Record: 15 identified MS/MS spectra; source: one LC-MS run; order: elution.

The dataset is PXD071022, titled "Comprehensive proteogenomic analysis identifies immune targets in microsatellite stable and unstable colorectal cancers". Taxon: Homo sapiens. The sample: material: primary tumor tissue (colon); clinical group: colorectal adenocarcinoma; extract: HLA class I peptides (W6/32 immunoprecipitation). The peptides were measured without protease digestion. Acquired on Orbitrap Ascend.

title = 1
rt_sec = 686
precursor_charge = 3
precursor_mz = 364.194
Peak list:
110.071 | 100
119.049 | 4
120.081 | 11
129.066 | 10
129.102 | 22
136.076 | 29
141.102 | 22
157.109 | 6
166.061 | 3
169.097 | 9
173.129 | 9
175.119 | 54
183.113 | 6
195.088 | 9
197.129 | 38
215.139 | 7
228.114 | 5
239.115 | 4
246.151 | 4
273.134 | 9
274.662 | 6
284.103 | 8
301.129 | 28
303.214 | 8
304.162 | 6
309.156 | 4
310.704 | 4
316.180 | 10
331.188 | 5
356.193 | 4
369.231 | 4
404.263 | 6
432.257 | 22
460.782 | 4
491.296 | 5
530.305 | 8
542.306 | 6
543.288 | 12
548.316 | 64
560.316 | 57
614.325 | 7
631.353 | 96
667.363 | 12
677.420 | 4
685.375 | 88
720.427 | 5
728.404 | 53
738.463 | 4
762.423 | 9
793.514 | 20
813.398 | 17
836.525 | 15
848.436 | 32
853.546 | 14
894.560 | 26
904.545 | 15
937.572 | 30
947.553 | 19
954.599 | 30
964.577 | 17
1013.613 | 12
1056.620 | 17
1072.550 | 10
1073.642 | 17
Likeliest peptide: EIYHGSTKR (confidence 99%)
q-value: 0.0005
Peak annotations:
175.119 → y1 +R
303.214 → y2 +K
404.263 → y3 +T
491.296 → y4 +S
246.151 → y4 2+
548.316 → y5 +G
274.662 → y5 2+
685.375 → y6 +H
848.436 → y7 +Y
157.109 → y1-H2O
530.305 → y5-H2O
667.363 → y6-H2O
215.139 → a2
110.071 → imm H
136.076 → imm Y

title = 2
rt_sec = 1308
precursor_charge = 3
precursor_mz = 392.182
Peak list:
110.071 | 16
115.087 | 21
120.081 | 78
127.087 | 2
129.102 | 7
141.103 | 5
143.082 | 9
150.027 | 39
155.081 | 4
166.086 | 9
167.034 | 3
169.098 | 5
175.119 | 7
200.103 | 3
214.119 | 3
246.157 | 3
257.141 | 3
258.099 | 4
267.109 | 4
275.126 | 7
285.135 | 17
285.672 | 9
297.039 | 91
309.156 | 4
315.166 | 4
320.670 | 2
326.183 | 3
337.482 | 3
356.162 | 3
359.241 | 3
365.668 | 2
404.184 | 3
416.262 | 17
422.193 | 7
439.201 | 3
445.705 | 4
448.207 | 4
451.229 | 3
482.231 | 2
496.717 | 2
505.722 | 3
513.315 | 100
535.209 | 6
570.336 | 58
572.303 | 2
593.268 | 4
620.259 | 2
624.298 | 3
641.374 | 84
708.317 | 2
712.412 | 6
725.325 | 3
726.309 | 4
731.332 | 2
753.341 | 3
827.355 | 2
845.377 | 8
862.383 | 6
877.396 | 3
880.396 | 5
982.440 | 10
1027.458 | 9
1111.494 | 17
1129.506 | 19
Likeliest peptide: FHHESKENF (confidence 99%)
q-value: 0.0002
Peak annotations:
166.086 → y1 +F
624.298 → y5
753.341 → y6 +E
445.705 → y7 2+ +H
1027.458 → y8 +H
285.135 → b2 +FH
422.193 → b3 +H
448.207 → b7 2+
505.722 → y8-NH3 2+
404.184 → b3-H2O
620.259 → b5-H2O
877.396 → b7-H2O
439.201 → b7-H2O 2+
496.717 → b8-NH3 2+
257.141 → a2
110.071 → imm H
120.081 → imm F

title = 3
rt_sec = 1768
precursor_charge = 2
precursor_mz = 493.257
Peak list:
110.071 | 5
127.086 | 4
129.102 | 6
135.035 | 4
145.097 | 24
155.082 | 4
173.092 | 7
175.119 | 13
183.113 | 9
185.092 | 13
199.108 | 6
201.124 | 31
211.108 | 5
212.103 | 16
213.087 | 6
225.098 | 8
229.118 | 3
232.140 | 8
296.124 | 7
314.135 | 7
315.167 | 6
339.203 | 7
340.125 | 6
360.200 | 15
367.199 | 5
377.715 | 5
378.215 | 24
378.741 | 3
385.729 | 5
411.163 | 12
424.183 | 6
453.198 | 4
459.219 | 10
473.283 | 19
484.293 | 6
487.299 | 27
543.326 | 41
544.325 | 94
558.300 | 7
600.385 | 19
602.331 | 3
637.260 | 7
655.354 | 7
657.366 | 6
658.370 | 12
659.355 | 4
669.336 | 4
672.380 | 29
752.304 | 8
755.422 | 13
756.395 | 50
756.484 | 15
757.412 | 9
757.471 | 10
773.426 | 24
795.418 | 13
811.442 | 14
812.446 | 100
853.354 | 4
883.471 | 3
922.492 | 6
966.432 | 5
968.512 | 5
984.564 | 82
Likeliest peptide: DPTQAIANR (confidence 99%)
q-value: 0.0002
Peak annotations:
175.119 → y1 +R
360.200 → y3 +AN
473.283 → y4 +I
544.325 → y5 +A
672.380 → y6 +Q
773.426 → y7 +T
213.087 → b2 +DP
314.135 → b3 +T
655.354 → y6-NH3
755.422 → y7-H2O
756.395 → y7-NH3
378.215 → y7-H2O 2+
296.124 → b3-H2O
424.183 → b4-H2O
185.092 → a2

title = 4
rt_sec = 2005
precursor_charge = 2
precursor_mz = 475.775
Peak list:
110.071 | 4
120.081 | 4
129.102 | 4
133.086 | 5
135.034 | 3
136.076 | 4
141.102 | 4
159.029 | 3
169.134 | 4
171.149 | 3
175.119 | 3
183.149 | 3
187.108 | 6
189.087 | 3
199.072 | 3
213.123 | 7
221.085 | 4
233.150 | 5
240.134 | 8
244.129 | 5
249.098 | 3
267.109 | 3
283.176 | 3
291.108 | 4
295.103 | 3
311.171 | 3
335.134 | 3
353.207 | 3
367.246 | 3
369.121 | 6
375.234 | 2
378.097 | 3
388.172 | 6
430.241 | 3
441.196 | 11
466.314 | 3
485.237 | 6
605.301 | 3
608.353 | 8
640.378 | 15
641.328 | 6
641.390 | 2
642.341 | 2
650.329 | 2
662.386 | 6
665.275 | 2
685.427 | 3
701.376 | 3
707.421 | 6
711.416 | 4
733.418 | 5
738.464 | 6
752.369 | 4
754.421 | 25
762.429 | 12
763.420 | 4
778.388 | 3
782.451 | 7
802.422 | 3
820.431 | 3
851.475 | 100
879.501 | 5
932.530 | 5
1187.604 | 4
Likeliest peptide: APAAPLSRPA (confidence 90%)
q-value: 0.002
Peak annotations:
187.108 → y2 +PA
430.241 → y4 +SR
640.378 → y6 +PL
711.416 → y7 +A
782.451 → y8 +A
879.501 → y9 +P
240.134 → b3 +APA
311.171 → b4 +A
141.102 → a2
283.176 → a4

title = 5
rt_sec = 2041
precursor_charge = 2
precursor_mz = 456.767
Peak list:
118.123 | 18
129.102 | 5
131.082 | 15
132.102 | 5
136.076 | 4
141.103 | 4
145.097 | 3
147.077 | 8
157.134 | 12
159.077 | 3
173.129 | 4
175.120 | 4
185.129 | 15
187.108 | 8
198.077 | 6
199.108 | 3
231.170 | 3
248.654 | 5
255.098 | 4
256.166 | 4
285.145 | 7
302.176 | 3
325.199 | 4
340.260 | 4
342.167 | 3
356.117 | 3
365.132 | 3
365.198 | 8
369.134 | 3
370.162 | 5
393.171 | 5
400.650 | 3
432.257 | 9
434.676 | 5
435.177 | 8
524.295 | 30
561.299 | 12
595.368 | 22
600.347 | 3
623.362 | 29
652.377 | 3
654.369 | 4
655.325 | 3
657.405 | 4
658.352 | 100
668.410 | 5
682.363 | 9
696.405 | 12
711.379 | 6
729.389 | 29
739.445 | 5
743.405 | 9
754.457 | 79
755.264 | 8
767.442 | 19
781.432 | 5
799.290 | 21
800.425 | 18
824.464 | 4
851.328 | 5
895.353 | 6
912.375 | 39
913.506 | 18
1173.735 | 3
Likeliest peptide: SAPARQAVL (confidence 95%)
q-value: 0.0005
Peak annotations:
132.102 → y1 +L
231.170 → y2 +V
657.405 → y6
754.457 → y7 +P
159.077 → b2 +SA
682.363 → b7
781.432 → b8 +V
131.082 → a2
654.369 → a7

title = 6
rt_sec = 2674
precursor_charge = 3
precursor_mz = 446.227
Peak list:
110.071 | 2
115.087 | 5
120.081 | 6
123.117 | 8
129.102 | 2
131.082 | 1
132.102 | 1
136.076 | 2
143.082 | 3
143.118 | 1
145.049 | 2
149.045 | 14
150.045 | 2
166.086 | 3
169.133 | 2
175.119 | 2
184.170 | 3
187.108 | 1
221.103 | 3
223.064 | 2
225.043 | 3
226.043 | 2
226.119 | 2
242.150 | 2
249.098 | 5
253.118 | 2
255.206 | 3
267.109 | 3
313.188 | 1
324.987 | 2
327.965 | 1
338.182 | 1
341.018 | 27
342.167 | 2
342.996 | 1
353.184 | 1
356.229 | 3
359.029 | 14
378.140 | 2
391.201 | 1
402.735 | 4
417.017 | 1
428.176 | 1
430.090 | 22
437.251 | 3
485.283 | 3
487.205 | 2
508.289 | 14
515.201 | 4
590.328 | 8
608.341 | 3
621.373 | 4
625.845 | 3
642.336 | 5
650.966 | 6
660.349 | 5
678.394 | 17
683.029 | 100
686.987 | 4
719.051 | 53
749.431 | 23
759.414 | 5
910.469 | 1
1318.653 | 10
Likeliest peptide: EHEHPVNKISF (confidence 90%)
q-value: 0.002
Peak annotations:
166.086 → y1 +F
253.118 → y2 +S
608.341 → y5 +NKI
402.735 → y7 2+ +PV
267.109 → b2 +EH
590.328 → y5-H2O
249.098 → b2-H2O
378.140 → b3-H2O
515.201 → b4-H2O
110.071 → imm H
120.081 → imm F
Probable second peptide in the scan: AAAGLAVYR [z=2] - b2 143.082, y1 175.119, y2 338.182, y3 437.251, y4 508.289, y5 621.373, y6 678.394, y7 749.431

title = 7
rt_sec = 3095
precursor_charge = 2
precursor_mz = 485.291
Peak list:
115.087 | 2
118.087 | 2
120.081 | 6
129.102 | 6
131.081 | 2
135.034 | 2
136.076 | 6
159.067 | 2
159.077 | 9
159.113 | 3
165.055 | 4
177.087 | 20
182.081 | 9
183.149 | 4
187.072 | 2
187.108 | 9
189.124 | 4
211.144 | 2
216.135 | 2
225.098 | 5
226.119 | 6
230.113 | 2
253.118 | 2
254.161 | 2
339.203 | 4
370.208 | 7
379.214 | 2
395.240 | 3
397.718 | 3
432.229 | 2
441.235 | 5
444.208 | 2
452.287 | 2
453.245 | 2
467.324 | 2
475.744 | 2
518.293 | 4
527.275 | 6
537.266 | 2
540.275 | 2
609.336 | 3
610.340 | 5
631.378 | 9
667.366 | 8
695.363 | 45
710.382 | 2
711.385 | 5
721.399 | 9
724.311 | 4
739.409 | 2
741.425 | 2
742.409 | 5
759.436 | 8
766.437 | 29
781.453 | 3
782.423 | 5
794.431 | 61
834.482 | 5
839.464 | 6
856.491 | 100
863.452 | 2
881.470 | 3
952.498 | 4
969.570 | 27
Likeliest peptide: IPQLNSKAV (confidence 99%)
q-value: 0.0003
Peak annotations:
118.087 → y1 +V
189.124 → y2 +A
518.293 → y5 +NSK
631.378 → y6 +L
759.436 → y7 +Q
856.491 → y8 +P
211.144 → b2 +IP
339.203 → b3 +Q
452.287 → b4 +L
781.453 → b7 +NSK
741.425 → y7-H2O
742.409 → y7-NH3
839.464 → y8-NH3
834.482 → b8-H2O
183.149 → a2
969.570 → precursor
453.245 → PQLN internal
540.275 → PQLNS internal

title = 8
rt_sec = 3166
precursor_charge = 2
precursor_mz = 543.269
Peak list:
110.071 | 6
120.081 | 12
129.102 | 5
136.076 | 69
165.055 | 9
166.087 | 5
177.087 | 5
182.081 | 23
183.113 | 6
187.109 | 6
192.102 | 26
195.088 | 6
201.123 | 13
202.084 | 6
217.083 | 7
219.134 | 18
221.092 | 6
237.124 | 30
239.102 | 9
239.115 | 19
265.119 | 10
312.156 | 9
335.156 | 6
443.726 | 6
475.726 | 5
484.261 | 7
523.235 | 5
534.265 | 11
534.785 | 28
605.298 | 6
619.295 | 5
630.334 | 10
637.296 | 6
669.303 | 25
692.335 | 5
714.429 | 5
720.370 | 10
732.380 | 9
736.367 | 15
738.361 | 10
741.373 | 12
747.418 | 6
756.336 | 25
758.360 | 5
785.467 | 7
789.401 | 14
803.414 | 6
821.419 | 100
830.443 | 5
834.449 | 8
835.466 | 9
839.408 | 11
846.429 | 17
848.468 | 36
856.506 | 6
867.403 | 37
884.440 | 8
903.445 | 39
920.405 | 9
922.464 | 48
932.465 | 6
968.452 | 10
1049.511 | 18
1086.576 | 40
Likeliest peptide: YTTDRVMTV (confidence 99%)
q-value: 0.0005
Peak annotations:
219.134 → y2 +TV
720.370 → y6
821.419 → y7 +T
922.464 → y8 +T
265.119 → b2 +YT
637.296 → b5 +TDR
736.367 → b6 +V
867.403 → b7 +M
968.452 → b8 +T
201.123 → y2-H2O
803.414 → y7-H2O
475.726 → b8-H2O 2+
237.124 → a2
839.408 → a7
534.265 → precursor-H2O 2+
217.083 → TD internal
136.076 → imm Y

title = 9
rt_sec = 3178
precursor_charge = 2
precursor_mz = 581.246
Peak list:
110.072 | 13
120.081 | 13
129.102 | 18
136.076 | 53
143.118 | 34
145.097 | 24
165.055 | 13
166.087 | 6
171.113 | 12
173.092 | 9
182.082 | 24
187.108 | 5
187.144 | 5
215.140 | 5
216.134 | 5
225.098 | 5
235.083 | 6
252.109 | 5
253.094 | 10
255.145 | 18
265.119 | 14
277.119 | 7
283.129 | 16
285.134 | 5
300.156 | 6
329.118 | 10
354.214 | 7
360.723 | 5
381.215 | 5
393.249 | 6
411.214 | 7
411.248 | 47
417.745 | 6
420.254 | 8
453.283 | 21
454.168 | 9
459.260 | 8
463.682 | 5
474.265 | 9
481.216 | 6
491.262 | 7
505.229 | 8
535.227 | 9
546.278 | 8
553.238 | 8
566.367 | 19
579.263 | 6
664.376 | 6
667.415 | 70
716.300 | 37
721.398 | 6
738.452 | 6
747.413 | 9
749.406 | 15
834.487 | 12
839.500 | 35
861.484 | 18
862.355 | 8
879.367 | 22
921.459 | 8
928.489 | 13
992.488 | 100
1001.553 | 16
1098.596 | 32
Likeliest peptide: NHDSVYYTY (confidence 99%)
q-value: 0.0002
Peak annotations:
182.082 → y1 +Y
283.129 → y2 +T
252.109 → b2 +NH
454.168 → b4 +DS
553.238 → b5 +V
277.119 → b5 2+
716.300 → b6 +Y
879.367 → b7 +Y
265.119 → y2-H2O
235.083 → b2-NH3
535.227 → b5-H2O
110.072 → imm H
136.076 → imm Y
Probable second peptide in the scan: AVADKVHLM(ox)Y [z=2] - b2 171.113, y2 329.118, y4 579.263, b7 721.398, b8 834.487, y8 992.488

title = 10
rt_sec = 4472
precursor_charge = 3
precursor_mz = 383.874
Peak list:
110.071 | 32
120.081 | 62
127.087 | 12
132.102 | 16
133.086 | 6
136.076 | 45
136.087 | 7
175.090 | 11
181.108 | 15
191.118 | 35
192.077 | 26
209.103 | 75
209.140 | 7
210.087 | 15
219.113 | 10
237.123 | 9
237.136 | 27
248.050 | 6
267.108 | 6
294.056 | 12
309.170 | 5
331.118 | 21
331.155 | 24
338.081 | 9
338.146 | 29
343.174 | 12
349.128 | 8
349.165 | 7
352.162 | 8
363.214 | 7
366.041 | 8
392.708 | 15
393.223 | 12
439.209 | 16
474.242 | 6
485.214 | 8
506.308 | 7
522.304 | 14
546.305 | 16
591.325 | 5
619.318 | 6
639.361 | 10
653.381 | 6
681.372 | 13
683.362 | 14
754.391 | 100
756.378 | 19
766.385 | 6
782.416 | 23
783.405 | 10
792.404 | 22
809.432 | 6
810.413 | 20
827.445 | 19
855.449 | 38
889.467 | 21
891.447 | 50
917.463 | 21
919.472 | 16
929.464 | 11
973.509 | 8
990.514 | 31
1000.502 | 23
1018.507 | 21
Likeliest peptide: AHEFLRYTI (confidence 99%)
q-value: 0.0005
Peak annotations:
132.102 → y1 +I
209.103 → b2 +AH
338.146 → b3 +E
485.214 → b4 +F
917.463 → b7 +LRY
1018.507 → b8 +T
1000.502 → b8-H2O
181.108 → a2
889.467 → a7
990.514 → a8
546.305 → EFLR internal
110.071 → imm H
120.081 → imm F
136.076 → imm Y

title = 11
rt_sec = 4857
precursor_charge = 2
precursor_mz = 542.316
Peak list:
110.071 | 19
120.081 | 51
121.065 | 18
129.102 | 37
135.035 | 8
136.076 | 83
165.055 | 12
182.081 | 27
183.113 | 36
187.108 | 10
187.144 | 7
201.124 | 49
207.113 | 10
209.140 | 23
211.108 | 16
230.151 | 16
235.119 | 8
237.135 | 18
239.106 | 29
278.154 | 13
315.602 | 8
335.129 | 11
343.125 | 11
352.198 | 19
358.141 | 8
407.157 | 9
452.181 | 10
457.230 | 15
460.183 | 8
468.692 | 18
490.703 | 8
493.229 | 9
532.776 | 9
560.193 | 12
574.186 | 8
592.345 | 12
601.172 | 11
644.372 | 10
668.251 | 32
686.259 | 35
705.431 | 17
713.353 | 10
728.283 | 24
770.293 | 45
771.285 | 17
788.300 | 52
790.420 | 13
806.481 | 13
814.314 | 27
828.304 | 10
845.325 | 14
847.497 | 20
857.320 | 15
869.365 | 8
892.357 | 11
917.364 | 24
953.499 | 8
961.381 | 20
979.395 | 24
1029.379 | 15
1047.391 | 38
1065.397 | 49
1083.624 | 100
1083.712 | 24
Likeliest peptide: HVIELLTKM (confidence 90%)
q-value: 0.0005
Peak annotations:
278.154 → y2 +KM
847.497 → y7
237.135 → b2 +HV
592.345 → b5 +IEL
705.431 → b6 +L
806.481 → b7 +T
209.140 → a2
1083.624 → precursor
110.071 → imm H

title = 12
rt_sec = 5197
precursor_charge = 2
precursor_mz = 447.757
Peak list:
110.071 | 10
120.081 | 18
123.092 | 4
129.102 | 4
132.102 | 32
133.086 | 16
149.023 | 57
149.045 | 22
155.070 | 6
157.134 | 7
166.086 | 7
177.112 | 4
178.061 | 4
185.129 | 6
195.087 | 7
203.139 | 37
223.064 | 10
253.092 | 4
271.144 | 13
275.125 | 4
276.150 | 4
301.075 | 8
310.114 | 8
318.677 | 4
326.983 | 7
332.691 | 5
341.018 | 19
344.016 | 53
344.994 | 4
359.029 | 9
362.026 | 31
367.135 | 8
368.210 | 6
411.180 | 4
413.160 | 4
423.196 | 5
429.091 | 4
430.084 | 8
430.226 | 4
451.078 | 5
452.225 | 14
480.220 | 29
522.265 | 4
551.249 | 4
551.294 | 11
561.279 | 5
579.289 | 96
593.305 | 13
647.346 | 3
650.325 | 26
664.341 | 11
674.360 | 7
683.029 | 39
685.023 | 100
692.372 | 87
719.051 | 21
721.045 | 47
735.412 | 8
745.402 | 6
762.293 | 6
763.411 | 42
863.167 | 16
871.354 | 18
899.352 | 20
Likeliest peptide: GHDGIVLAL (confidence 99%)
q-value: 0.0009
Peak annotations:
132.102 → y1 +L
203.139 → y2 +A
195.087 → b2 +GH
310.114 → b3 +D
367.135 → b4 +G
480.220 → b5 +I
579.289 → b6 +V
692.372 → b7 +L
763.411 → b8 +A
185.129 → y2-H2O
561.279 → b6-H2O
674.360 → b7-H2O
745.402 → b8-H2O
452.225 → a5
551.294 → a6
735.412 → a8
423.196 → HDGI internal
110.071 → imm H

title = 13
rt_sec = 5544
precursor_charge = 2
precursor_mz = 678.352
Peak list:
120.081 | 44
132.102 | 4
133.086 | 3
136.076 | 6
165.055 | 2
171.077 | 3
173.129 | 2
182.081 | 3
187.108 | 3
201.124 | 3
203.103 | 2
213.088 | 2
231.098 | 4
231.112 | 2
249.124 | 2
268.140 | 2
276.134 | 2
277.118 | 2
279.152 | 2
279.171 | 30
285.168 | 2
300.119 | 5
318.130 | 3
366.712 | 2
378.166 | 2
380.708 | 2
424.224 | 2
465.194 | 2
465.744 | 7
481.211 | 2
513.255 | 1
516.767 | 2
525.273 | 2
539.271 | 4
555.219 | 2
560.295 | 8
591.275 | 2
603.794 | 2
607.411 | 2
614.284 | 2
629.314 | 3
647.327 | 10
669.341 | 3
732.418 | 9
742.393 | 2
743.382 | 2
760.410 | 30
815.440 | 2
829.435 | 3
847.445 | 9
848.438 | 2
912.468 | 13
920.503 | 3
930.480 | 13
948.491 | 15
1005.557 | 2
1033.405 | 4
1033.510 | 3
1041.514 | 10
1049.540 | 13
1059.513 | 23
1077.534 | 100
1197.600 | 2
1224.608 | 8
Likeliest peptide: QRFQSISTEFL (confidence 99%)
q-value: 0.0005
Peak annotations:
132.102 → y1 +L
279.171 → y2 +F
285.168 → b2 +QR
560.295 → b4 +FQ
647.327 → b5 +S
760.410 → b6 +I
380.708 → b6 2+
847.445 → b7 +S
424.224 → b7 2+
948.491 → b8 +T
1077.534 → b9 +E
539.271 → b9 2+
1224.608 → b10 +F
268.140 → b2-NH3
629.314 → b5-H2O
742.393 → b6-H2O
743.382 → b6-NH3
829.435 → b7-H2O
930.480 → b8-H2O
465.744 → b8-H2O 2+
603.794 → b10-H2O 2+
732.418 → a6
1049.540 → a9
669.341 → precursor-H2O 2+
173.129 → SI-CO internal
201.124 → SI internal
203.103 → TE-CO internal
213.088 → TE-H2O internal
231.098 → TE internal
249.124 → EF-CO internal
276.134 → FQ internal
277.118 → EF internal
300.119 → STE-H2O internal
318.130 → STE internal
378.166 → TEF internal
120.081 → imm F

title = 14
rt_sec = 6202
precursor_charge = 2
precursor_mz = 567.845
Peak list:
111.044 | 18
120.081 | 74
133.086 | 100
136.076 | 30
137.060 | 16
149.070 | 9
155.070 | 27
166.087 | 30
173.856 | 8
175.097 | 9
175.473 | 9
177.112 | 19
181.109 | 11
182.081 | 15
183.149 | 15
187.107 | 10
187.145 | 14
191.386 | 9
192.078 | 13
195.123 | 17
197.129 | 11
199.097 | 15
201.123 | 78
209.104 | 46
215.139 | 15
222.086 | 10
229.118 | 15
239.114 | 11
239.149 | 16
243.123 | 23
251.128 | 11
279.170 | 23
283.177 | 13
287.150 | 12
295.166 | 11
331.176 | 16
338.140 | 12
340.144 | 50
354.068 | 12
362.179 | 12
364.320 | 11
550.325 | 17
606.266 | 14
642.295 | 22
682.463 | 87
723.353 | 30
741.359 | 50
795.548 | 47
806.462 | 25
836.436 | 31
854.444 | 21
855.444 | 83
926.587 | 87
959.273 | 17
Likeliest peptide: AHMLPLLARL (confidence 90%)
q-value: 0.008
Peak annotations:
682.463 → y6
795.548 → y7 +L
926.587 → y8 +M
209.104 → b2 +AH
340.144 → b3 +M
181.109 → a2

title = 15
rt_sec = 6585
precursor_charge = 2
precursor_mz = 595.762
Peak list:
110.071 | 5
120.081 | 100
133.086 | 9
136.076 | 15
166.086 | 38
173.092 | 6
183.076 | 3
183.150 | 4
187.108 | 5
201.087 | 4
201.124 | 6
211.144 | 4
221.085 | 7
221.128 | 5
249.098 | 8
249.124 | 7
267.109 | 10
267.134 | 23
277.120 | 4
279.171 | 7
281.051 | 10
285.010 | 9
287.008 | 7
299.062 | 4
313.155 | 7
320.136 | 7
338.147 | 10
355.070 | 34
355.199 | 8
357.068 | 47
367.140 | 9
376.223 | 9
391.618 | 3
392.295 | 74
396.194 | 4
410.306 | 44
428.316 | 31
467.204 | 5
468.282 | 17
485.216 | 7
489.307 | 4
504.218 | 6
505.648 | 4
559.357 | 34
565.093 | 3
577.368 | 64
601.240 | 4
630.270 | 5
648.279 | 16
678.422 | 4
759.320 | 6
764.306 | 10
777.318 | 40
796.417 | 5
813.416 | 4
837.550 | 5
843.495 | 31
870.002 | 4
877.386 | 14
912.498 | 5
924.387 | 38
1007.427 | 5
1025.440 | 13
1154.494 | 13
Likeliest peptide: EHAFYEFTF (confidence 99%)
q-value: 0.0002
Peak annotations:
166.086 → y1 +F
267.134 → y2 +T
267.109 → b2 +EH
338.147 → b3 +A
485.216 → b4 +F
648.279 → b5 +Y
777.318 → b6 +E
924.387 → b7 +F
1025.440 → b8 +T
249.124 → y2-H2O
396.194 → y3-H2O
249.098 → b2-H2O
320.136 → b3-H2O
467.204 → b4-H2O
630.270 → b5-H2O
1007.427 → b8-H2O
504.218 → b8-H2O 2+
110.071 → imm H
120.081 → imm F
136.076 → imm Y